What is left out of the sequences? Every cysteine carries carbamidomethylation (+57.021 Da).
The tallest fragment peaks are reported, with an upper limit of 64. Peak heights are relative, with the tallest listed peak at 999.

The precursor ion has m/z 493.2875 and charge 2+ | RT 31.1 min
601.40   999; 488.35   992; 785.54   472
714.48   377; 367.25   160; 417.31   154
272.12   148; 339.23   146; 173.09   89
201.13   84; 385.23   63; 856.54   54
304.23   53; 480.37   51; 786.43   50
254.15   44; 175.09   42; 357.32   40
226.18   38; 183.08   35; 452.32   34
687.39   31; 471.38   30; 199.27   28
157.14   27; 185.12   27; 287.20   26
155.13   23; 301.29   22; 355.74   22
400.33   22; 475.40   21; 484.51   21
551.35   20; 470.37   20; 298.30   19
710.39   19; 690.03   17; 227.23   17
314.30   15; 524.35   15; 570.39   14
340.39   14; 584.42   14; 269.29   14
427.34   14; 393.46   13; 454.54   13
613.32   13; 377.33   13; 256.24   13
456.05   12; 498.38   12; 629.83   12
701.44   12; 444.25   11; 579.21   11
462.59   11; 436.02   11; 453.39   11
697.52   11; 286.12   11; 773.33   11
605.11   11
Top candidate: EAALIAIER
Conf.: 99%
Modified residues: none; Chemical formula: C43H76N12O14; Calculated monoisotopic mass: 984.5604 Da; Error: +0.1 ppm; Intensity explained: 83%; Measured neutral mass: 984.560 Da
Peak assignments:
157.14 → y1-H2O
173.09 → a2
175.09 → y1
183.08 → b2-H2O
201.13 → b2
254.15 → b3-H2O
272.12 → b3
287.20 → y2-NH3
301.29 → y5²⁺
304.23 → y2
357.32 → a4
367.25 → b4-H2O
385.23 → b4
400.33 → y3-NH3
417.31 → y3
480.37 → b5-H2O
488.35 → y4
551.35 → b6-H2O
601.40 → y5
714.48 → y6
785.54 → y7
786.43 → y7 iso1
856.54 → y8

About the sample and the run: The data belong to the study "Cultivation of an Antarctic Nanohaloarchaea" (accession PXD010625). Conditions of this sample: run type: fraction series; organism: Candidatus Nanohaloarchaeum antarcticus with Halorubrum lacusprofundi (enrichment co-culture); material: cells (whole cell protein extract); extract: SDS-PAGE gel slice, in-gel trypsin digest; fraction: gel slice 95-175 kDa. The digesting enzyme was trypsin. These spectra were measured on Orbitrap Fusion Lumos. Low-resolution MS/MS; allow 0.5 m/z on fragment masses.